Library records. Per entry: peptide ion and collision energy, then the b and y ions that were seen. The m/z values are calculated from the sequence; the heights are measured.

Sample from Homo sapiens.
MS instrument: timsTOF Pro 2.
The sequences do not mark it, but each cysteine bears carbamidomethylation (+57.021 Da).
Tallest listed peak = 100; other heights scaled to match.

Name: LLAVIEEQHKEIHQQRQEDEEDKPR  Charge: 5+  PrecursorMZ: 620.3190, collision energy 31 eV
400.27|53 = y3
515.29|88 = y4
644.34|17 = y5
770.93|74 = b13++
773.38|41 = y6
968.96|64 = y15++
1033.01|31 = y16++
1101.54|100 = y17++
1230.09|27 = y19++

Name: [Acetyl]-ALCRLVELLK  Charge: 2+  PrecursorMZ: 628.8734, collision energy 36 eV
260.20|39 = y2
373.28|56 = y3
502.32|64 = y4
543.27|35 = b4
601.39|32 = y5
656.35|61 = b5
714.48|16 = y6
755.42|100 = b6
884.47|54 = b7
997.55|16 = b8

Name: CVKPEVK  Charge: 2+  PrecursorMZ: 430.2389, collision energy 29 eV
246.18|36 = y2
260.11|25 = b2
375.22|27 = y3
388.20|15 = b3
472.28|100 = y4
485.25|13 = b4
600.37|84 = y5
614.30|77 = b5
699.44|29 = y6
713.37|13 = b6

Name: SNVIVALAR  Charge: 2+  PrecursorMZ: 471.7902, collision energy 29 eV
202.08|2 = b2
246.16|6 = y2
301.15|11 = b3
359.24|6 = y3
414.23|7 = b4
430.28|21 = y4
513.30|2 = b5
529.35|100 = y5
642.43|92 = y6
741.50|34 = y7
855.54|3 = y8

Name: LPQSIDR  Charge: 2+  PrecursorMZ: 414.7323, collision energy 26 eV
290.15|17 = y2
339.20|9 = b3
403.23|12 = y3
426.23|6 = b4
490.26|80 = y4
618.32|100 = y5
715.37|14 = y6

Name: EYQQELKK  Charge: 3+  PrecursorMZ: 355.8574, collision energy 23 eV
275.21|44 = y2
323.20|42 = y5++
387.23|68 = y6++
388.29|100 = y3
517.33|62 = y4
645.39|65 = y5
773.45|32 = y6

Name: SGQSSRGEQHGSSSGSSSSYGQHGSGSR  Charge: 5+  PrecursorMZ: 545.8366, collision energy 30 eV
300.65|100 = y6++
393.19|53 = y8++
406.20|30 = y4
463.23|69 = y5
474.72|57 = y9++
518.23|46 = y10++
527.74|65 = b10++
556.25|43 = b11++
561.75|72 = y11++
599.76|46 = b12++
600.28|24 = y6
603.28|54 = b6
643.28|36 = b13++
660.31|29 = b7
677.29|49 = y14++
686.80|55 = b14++
715.31|67 = b15++
728.34|25 = y7
764.32|72 = y16++
785.36|85 = y8
789.35|55 = b8
845.85|35 = b18++
917.41|39 = b9
948.43|43 = y9
1035.46|46 = y10
1122.49|27 = y11

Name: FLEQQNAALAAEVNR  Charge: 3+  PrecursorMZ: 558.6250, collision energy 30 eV
261.16|36 = b2
388.23|36 = y3
390.20|29 = b3
517.27|54 = y4
518.26|37 = b4
588.31|100 = y5
646.32|60 = b5
659.35|68 = y6
760.36|40 = b6
772.43|60 = y7
831.40|40 = b7
843.47|37 = y8
902.44|16 = b8
914.51|22 = y9
1015.52|48 = b9
1028.55|19 = y10
1156.61|5 = y11

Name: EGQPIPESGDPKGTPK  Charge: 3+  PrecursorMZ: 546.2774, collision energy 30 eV
244.17|24 = y2
314.19|22 = y6++
315.13|19 = b3
402.23|11 = y4
443.74|13 = y9++
508.26|26 = y10++
530.33|14 = y5
556.78|100 = y11++
613.32|27 = y12++
627.38|49 = y6
661.85|19 = y13++
697.33|9 = b14++
742.41|17 = y7
799.43|23 = y8
886.46|43 = y9
1015.51|25 = y10
1112.56|32 = y11